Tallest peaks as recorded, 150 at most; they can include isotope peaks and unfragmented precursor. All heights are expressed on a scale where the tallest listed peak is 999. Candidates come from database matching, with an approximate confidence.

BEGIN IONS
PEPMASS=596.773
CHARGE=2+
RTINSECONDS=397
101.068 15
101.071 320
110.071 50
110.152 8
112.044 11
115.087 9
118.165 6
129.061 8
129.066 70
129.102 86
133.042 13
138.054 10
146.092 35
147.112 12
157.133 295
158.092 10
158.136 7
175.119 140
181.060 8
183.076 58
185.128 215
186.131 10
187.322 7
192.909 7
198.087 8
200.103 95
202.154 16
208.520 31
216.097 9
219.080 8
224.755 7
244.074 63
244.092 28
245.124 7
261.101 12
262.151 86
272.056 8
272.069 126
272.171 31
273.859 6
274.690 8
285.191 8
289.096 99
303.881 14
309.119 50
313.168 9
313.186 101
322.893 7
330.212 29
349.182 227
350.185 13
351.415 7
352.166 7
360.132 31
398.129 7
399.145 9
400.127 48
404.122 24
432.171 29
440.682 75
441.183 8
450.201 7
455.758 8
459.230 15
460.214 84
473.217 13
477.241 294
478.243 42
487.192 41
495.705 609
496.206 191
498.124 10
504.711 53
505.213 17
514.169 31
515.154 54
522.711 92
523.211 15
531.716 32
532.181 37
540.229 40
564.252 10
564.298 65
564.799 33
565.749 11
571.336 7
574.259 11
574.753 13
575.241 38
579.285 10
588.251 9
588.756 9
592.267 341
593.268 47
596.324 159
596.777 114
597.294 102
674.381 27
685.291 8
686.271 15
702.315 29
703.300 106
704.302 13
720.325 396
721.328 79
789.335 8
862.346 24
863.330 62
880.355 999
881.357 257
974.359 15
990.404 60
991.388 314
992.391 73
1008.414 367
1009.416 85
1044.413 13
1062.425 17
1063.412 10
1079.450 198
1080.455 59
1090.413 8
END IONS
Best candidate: LAQC(cam)QDQSSR (confidence 0.99)
Mods: carbamidomethylation on C4
Calculated mass: 1191.5302 Da
Backbone bonds with an ion: 9 of 9
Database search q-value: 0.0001
Observed mass: 1191.531 Da
Stretches of unproven order: none
Fragment annotation: 880.355 y7+, 495.705 y8-H2O++, 720.325 y6+, 1008.414 y8+, 592.267 y5+, 101.071 Imm-Q, 991.388 y8-NH3+, 157.133 a2+, 477.241 y4+, 881.357 y7+ iso1, 349.182 y3+, 185.128 b2+, 1079.450 y9+, 496.206 y8-H2O++ iso1, 175.119 y1+, 703.300 y6-NH3+, 313.186 b3+, 289.096 int(QC(cam)), 200.103 int(AQ), 262.151 y2+, 1009.416 y8+ iso1, 460.214 y4-NH3+, 721.328 y6+ iso1, 440.682 y7++, 992.391 y8-NH3+ iso1, 863.330 y7-NH3+, 990.404 y8-H2O+, 1080.455 y9+ iso1, 504.711 y8++, 593.268 y5+ iso1, 478.243 y4+ iso1, 540.229 y9++, 575.241 y5-NH3+, 532.181 int(QC(cam)QD), 531.716 y9-NH3++, 360.132 int(AQC(cam)), 432.171 y7-NH3++, 702.315 y6-H2O+, 244.092 int(QD), 862.346 y7-H2O+, 404.122 int(C(cam)QD), 1062.425 y9-NH3+, 505.213 y8++ iso1, 459.230 y4-H2O+, 350.185 y3+ iso1, 133.042 Imm-C(cam), 473.217 b4+, 704.302 y6-NH3+ iso1, 261.101 int(QC(cam)-CO), 574.259 y5-H2O+, 186.131 b2+ iso1, 158.092 y1-NH3+, 216.097 int(QS), 198.087 int(QS-H2O), 285.191 a3+, 441.183 y7++ iso1, 245.124 y2-NH3+, 158.136 a2+ iso1

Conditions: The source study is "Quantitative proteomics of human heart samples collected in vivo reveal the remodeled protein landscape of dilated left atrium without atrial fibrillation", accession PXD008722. Sample from Homo sapiens. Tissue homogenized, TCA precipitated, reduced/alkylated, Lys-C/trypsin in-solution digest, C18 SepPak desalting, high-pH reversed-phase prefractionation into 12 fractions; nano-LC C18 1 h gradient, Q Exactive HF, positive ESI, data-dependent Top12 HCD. Experimental condition: material: right atrium biopsy; clinical group: mitral valve regurgitation; fraction: 2. Protein cleavage by trypsin. Ion dissociation was performed by HCD.